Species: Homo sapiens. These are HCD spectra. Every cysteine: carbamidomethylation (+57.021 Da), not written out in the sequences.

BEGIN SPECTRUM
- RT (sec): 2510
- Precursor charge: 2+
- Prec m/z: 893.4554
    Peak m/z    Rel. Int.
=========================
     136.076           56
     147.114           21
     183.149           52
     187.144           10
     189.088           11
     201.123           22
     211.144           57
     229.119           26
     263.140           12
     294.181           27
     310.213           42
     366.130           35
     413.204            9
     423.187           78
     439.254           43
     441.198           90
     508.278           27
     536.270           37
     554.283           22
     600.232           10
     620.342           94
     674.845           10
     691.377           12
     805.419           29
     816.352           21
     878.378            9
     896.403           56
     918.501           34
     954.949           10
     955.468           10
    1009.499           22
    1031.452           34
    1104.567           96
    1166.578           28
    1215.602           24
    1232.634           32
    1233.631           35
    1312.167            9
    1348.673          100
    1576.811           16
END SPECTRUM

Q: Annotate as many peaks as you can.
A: 147.114 y1 +K, 294.181 y2 +F, 620.342 y5 +PTQ, 691.377 y6 +A, 805.419 y7 +N, 918.501 y8 +L, 1104.567 y10 +GE, 1232.634 y11 +Q, 441.198 b4, 554.283 b5 +I, 1166.578 b11, 1215.602 y11-17, 423.187 b4-18, 536.270 b5-18, 413.204 a4, 201.123 int. LD-28, 229.119 int. LD, 1233.631 y11 isotope

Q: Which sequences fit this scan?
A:
1. (-17.03)-QLDTIQGELNAPTQFK (0.99)